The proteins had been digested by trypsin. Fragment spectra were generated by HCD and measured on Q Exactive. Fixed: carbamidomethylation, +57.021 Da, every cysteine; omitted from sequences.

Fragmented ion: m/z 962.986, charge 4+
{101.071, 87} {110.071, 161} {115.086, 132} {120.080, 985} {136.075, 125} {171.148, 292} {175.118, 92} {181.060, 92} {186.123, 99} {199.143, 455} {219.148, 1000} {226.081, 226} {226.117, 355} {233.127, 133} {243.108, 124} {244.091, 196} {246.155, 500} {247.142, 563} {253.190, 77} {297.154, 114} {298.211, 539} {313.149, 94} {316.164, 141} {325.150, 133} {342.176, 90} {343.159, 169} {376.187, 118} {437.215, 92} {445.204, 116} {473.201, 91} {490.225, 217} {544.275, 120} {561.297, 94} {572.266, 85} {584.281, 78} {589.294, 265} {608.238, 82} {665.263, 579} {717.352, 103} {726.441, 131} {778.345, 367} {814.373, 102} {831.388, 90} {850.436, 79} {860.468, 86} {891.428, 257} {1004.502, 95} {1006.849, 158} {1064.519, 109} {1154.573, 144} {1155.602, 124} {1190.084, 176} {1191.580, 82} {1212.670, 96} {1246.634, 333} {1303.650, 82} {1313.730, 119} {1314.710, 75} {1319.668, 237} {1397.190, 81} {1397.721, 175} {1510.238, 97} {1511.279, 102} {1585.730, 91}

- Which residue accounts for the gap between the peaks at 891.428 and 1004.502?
  Measured gap 113.074 versus residue mass 113.084: a match to leucine or isoleucine (L/I).

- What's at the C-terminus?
  Arginine (R)

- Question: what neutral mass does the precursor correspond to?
  In daltons, 3847.915, from (m/z − 1.00728) × 4.

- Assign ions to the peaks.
  175.118 y1 +R, 246.155 y2 +A, 608.238 y5 +CSD, 665.263 y6 +G, 778.345 y7 +L, 891.428 y8 +I, 1004.502 y9 +I, 1319.668 y12 +PFA, 1154.573 y21^2+, 1190.084 y22^2+ +A, 1246.634 y23^2+ +L, 1397.190 y26^2+ +STL, 1006.849 y28^3+ +PQ, 247.142 b2 +FV, 376.187 b3 +E, 490.225 b4 +N, 589.294 b5 +V, 717.352 b6 +Q, 831.388 b7 +N, 437.215 y8-H2O^2+, 473.201 b4-NH3, 572.266 b5-NH3, 814.373 b7-NH3, 219.148 a2, 561.297 a5, 226.081 internal EN-H2O, 226.117 internal PQ, 243.108 internal QN, 244.091 internal EN, 298.211 internal LLA, 313.149 internal PQS, 316.164 internal PFA, 325.150 internal VEN-H2O, 342.176 internal NVQ, 343.159 internal VEN, 445.204 internal EPFA, 101.071 imm Q, 110.071 imm H, 120.080 imm F

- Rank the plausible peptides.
  FVENVQNPQSTLLASNALTHVHEPFAIILGCSDAR - 99%